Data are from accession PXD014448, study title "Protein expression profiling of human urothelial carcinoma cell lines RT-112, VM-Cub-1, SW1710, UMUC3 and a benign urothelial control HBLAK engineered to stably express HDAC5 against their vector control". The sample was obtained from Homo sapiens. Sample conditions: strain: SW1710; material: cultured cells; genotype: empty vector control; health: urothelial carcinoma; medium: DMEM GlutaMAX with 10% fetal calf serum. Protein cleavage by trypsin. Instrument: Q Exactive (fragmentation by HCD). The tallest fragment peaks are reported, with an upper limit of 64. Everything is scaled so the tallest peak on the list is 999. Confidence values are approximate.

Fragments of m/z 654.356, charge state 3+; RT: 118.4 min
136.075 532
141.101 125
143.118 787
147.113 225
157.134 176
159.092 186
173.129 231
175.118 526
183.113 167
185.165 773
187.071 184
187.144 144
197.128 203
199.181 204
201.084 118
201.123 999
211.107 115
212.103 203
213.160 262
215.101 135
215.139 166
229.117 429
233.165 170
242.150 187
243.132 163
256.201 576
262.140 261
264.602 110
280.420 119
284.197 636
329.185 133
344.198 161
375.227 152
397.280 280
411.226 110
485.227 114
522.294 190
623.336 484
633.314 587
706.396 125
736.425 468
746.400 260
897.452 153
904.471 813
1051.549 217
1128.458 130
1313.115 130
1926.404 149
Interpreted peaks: 147.113 [y1 +K]; 262.140 [y2 +D]; 375.227 [y3 +I]; 522.294 [y4 +F]; 623.336 [y5 +T]; 736.425 [y6 +L]; 284.197 [b2 +[Carbamidomethyl]-LL]; 397.280 [b3 +L]; 143.118 [a1]; 256.201 [a2]
Interpretation: [Carbamidomethyl]-LLLQGEADQSLLTFIDK (confidence 70%)